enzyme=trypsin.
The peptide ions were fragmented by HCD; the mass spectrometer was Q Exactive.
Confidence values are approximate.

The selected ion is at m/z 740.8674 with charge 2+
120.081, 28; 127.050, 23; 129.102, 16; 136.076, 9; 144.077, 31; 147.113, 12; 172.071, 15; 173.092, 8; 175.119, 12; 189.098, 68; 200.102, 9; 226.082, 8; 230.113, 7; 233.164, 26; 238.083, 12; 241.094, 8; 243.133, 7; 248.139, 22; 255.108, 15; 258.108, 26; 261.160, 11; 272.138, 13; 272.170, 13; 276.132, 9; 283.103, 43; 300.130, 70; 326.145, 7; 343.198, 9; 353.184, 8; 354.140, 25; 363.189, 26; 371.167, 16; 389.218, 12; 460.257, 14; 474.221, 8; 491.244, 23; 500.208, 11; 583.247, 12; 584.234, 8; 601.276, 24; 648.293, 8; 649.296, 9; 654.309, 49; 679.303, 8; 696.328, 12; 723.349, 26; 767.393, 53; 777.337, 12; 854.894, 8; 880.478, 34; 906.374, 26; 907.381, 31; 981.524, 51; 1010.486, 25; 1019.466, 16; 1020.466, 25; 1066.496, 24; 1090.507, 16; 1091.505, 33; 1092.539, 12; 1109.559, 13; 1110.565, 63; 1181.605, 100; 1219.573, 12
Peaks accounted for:
147.113 → y1+
363.189 → y3+
491.244 → y4+
654.309 → y5+
767.393 → y6+
880.478 → y7+
981.524 → y8+
1110.565 → y9+
1181.605 → y10+
172.071 → b1+
300.130 → b2+
371.167 → b3+
500.208 → b4+
129.102 → y1-H2O+
474.221 → y4-NH3+
283.103 → b2-NH3+
354.140 → b3-NH3+
583.247 → b5-H2O+
584.234 → b5-NH3+
696.328 → b6-H2O+
144.077 → a1+
272.138 → a2+
200.102 → int. QA
136.076 → imm Y
First choice: [+57.0215]-NQAETLIYQSEK, medium, 80%; else other, very low, 20%